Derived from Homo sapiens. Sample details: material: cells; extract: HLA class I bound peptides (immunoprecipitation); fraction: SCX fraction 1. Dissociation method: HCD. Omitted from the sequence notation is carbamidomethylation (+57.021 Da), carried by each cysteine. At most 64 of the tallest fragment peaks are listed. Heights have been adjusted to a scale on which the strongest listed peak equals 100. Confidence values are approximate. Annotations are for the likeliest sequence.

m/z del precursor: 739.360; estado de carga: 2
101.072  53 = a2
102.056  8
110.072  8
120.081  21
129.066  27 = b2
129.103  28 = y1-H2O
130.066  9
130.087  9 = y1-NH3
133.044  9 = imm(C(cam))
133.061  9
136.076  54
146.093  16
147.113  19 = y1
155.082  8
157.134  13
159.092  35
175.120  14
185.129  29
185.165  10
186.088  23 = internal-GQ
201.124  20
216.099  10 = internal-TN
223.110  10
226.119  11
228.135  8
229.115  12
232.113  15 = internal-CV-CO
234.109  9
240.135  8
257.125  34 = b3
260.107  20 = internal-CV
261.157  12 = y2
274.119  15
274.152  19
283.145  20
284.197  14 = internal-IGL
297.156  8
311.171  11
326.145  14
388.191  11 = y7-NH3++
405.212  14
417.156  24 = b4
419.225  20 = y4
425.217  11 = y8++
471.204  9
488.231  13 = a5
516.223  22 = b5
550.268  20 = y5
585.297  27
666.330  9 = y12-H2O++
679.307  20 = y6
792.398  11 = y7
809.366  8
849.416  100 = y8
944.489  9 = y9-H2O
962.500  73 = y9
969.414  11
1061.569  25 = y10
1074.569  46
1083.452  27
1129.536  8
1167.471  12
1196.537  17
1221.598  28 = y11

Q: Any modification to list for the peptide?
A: Yes, the following: deamidation on Q9.

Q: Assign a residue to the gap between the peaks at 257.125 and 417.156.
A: The gap is 160.031, which matches cysteine (C) with carbamidomethylation, residue mass 160.031.

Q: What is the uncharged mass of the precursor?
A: 1476.705 Da = 2 × (m/z − 1.00728).

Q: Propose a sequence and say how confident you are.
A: {"AGQCVIGLQ[Deamidated]MGTNK": "secure"}

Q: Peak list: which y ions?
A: y1, y2, y4, y5, y6, y7, y8, y9, y10 and y11.

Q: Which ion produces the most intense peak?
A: That peak, m/z 849.416, is y8: the last 8 residues (GLQMGTNK), charge 1+.

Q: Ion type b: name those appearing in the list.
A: b2, b3, b4 and b5.